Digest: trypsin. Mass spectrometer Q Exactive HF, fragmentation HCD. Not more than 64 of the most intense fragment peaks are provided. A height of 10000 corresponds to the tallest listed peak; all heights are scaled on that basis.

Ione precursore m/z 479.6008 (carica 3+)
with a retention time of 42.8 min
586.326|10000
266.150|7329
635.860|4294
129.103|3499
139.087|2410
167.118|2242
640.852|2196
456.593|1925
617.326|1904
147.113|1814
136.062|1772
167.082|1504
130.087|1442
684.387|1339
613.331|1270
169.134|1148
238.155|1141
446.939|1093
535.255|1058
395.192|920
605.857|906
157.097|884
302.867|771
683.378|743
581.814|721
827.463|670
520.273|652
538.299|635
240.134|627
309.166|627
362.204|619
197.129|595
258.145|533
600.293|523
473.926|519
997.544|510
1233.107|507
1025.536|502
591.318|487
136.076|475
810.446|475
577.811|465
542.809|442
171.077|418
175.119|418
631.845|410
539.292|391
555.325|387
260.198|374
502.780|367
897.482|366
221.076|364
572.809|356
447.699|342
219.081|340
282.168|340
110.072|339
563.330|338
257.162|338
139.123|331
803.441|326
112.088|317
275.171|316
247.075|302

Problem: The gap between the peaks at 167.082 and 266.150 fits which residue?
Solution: Gap of 99.068 observed, consistent with residue mass 99.068 for valine (V).

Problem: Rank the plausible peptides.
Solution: S(-h2o)PVSTRPLPSASQK
Chance of being right: 0.90

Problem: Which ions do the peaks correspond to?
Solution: [(112.088, "immonium R-17"), (129.103, "y1-18"), (130.087, "y1-17"), (139.087, "a2"), (147.113, "y1"), (167.082, "b2"), (169.134, "int. PV-28"), (197.129, "int. PV"), (238.155, "a3"), (257.162, "y2-18"), (258.145, "y2-17"), (266.150, "b3"), (275.171, "y2"), (309.166, "y6^2+"), (362.204, "y3"), (456.593, "y13^3+"), (473.926, "precursor-17^3+"), (502.780, "b10^2+"), (520.273, "y5"), (538.299, "b11^2+"), (542.809, "y10^2+"), (572.809, "b12-18^2+"), (577.811, "y11-17^2+"), (581.814, "b12^2+"), (586.326, "y11^2+"), (600.293, "y6-17"), (617.326, "y6"), (635.860, "y12^2+"), (684.387, "y13^2+"), (803.441, "b8-17"), (827.463, "y8")]